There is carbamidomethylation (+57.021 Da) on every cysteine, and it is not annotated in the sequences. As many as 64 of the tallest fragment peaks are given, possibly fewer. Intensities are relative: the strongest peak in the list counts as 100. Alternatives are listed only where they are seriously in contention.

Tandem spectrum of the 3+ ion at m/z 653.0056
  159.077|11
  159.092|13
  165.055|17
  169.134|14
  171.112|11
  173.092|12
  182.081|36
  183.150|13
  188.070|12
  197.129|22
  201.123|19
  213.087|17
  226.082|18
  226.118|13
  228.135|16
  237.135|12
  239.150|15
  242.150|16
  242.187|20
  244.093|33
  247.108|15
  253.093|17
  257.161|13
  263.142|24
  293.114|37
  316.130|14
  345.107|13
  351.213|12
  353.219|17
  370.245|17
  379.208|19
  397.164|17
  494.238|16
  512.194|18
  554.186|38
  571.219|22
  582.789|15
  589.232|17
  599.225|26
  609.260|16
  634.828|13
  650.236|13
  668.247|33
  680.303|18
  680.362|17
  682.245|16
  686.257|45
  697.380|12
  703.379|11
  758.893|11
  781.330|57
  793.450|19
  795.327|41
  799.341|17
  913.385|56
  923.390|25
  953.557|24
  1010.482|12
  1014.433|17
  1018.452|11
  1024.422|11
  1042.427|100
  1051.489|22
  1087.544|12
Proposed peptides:
#1 AAVHDDADQKIIKQLEY | 99%
PTMs: none
Formula: C86H137N23O29
Mass error: -0.1 ppm
Intensity explained: 26%
Bonds covered: 12 of 16
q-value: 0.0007
From protein: Lupus La protein (ssb-1, O01806)
Residues: 6-22
Organism: Caenorhabditis elegans
Peptide ends: one end was not made by the enzyme
Marked peaks: 182.08 -> y(1), 680.36 -> y(5), 793.45 -> y(6), 242.15 -> b(3), 379.21 -> b(4), 494.24 -> b(5), 609.26 -> b(6), 680.30 -> b(7), 795.33 -> b(8), 923.39 -> b(9), 1051.49 -> b(10), 582.79 -> b(11)^2+, 703.38 -> b(13)^2+, 293.11 -> y(2)-18, 758.89 -> b(14)-17^2+, 351.21 -> a(4), 370.25 -> int QKI

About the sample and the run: This one is from Caenorhabditis elegans. Conditions of this sample: strain: syp-4::ha(ie29); gfp::cosa-1(meIs8); genotype: HA-tagged SYP-4, GFP-tagged COSA-1; material: meiotic nuclei from germline; time: young adult (48 hours after L1); medium: peptone-enriched nematode growth medium with E. coli OP50; treatment: bait: anti-HA antibody (SYP-4::HA); extract: anti-HA immunoprecipitation, in-gel digestion. The peptides result from digestion with chymotrypsin.